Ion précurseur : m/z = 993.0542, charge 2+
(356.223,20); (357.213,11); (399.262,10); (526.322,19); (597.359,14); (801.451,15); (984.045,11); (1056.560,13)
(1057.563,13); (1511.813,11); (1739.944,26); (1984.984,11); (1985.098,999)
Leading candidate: IEIAVAGFKPEELNVEVK (90%)
Theoretical neutral mass: 1984.0881 Da
Matched intensity: 98%
Bond coverage: 7 of 17
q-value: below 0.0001
From protein: Small heat shock protein (CCNA_02341, A0A0H3CAF1)
Protein positions: 50-67
Precursor neutral mass: 1984.094 Da
Residues whose order the peaks leave open: I1-I3, A4-V5, G7-F8, P10-N14, V15-E16, V17-K18
Marked peaks:
b3: 356.22
y3-H2O: 357.21
b5: 526.32
b6: 597.36
b8: 801.45
precursor-H2O 2+: 984.05
y9: 1056.56
y9 13C: 1057.56
b14: 1511.81
b16: 1739.94
precursor: 1985.10

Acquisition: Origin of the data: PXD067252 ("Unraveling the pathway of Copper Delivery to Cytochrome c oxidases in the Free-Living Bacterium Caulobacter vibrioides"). The sample was prepared from Caulobacter vibrioides NA1000. Sample conditions: strain: NA1000; material: whole cells. Proteins were proteolysed with trypsin. Measured on timsTOF Pro.